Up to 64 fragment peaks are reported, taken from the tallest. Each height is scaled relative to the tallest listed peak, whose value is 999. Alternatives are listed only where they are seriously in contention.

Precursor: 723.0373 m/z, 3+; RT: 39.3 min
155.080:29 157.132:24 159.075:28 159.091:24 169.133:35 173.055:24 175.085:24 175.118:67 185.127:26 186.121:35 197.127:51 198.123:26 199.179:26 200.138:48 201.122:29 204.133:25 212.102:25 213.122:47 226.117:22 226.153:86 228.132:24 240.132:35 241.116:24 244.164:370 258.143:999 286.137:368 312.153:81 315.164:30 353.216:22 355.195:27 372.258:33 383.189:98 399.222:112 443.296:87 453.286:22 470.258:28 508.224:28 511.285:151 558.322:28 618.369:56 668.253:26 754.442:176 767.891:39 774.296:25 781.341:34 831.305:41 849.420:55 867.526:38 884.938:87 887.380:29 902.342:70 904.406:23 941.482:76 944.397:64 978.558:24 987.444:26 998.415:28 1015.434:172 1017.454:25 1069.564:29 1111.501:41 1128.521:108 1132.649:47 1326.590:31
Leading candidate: [+57.0215]-DLLAYC[+57.0215]NQHQIPVDAKPK
Confidence: tentative
Lower-ranked matches: D[+57.0215]LLAYC[+57.0215]NQHQIPVDAKPK, speculative
Too few site-determining ions to place the modification firmly.
Protein match: Argininosuccinate synthase (PTTT1_LOCUS7083, A0A8J9SPG7)
Residues: 161-178
Taxon: Phaeodactylum tricornutum
Matched peaks for the leading candidate:
* 157.132 = int LA-CO
* 169.133 = int PV-CO
* 173.055 = b1
* 185.127 = int LA
* 197.127 = int PV
* 200.138 = int AK
* 226.153 = y2-H2O
* 244.164 = y2
* 258.143 = a2
* 286.137 = b2
* 312.153 = int PVD
* 315.164 = int DAK
* 372.258 = y3
* 383.189 = int PVDA
* 399.222 = b3
* 443.296 = y4
* 470.258 = b4
* 508.224 = int NQHQ
* 511.285 = int PVDAK
* 558.322 = y5
* 754.442 = y7
* 767.891 = y13^2+
* 849.420 = y14^2+
* 867.526 = y8
* 884.938 = y15^2+
* 941.482 = y16^2+
* 978.558 = y9-NH3
* 1132.649 = y10

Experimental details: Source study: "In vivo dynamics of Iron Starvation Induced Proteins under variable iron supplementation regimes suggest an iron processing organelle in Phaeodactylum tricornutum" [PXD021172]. Origin (species): Phaeodactylum tricornutum. Sample conditions: material: cells. Digestion enzyme: trypsin. Instrument = Q Exactive Plus.